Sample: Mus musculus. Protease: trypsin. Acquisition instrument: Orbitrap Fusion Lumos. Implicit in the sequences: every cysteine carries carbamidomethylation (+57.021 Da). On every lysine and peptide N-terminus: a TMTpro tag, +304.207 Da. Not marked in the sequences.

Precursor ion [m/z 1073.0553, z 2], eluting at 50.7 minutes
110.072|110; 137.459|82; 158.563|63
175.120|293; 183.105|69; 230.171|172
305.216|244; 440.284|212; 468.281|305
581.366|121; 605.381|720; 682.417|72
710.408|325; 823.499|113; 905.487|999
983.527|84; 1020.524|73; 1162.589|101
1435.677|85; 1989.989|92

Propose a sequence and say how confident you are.
YLEICAADGQDAVFLR
Confidence: 99%
Alternatives: none in contention

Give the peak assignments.
175.120 is y1, 605.381 is y5, 905.487 is y8, 1020.524 is y9, 1162.589 is y11, 468.281 is b1, 581.366 is b2, 710.408 is b3, 823.499 is b4, 983.527 is b5, 440.284 is a1, 682.417 is a3, 305.216 is whole tag

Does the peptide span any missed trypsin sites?
It has none.